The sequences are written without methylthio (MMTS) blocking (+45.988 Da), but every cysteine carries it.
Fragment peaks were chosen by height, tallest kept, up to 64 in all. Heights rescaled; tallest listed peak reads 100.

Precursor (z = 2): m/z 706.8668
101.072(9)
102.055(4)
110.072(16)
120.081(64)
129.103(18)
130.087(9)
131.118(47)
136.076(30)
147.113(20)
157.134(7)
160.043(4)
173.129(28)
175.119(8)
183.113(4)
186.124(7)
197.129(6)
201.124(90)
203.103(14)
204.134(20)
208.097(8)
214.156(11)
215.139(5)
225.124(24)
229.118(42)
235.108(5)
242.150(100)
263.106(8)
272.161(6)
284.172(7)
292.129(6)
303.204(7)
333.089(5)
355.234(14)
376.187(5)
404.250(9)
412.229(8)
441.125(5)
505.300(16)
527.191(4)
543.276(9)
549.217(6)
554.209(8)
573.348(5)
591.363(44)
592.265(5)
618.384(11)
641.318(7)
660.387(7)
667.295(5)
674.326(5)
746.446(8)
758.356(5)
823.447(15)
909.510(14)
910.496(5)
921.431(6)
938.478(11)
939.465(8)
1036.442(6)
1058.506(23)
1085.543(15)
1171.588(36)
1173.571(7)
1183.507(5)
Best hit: LQLCYQLTTVGK [very strong]
Mods: only the fixed ones
Chemical formula: C62H105N15O18S2
Monoisotopic mass: 1411.7203 Da
Precursor error: -0.9 ppm
Intensity explained: 42%
Cleavages seen: 10 of 11
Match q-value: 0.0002
Protein match: Coatomer subunit alpha (COPA, P53621)
Location: 1010-1021
Taxon: Homo sapiens
Residues the ladder does not order: L1-Q2
Assigned peaks: imm(Q) at 101.072; y1-H2O at 129.103; y1-NH3 at 130.087; imm(Y) at 136.076; y1 at 147.113; y2-H2O at 186.124; y2 at 204.134; a2 at 214.156; b2-NH3 at 225.124; b2 at 242.150; y3 at 303.204; b3 at 355.234; y4 at 404.250; internal CYQ at 441.125; y5 at 505.300; internal QLCY at 554.209; y6 at 618.384; y11-H2O^2+ at 641.318; b5 at 667.295; y7 at 746.446; y8 at 909.510; y9 at 1058.506; y10 at 1171.588

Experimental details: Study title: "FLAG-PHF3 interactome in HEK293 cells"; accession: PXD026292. Biological source: Homo sapiens. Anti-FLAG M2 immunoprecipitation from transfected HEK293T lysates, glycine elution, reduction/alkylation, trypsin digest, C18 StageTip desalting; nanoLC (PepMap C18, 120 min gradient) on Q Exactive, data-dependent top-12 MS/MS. Sample details: strain: HEK293T; material: cells (anti-FLAG immunoprecipitate); treatment: empty vector control; time: 48 h after transfection; extract: glycine eluate, trypsin digest. Digestion: trypsin. Run on Q Exactive, fragmented with HCD.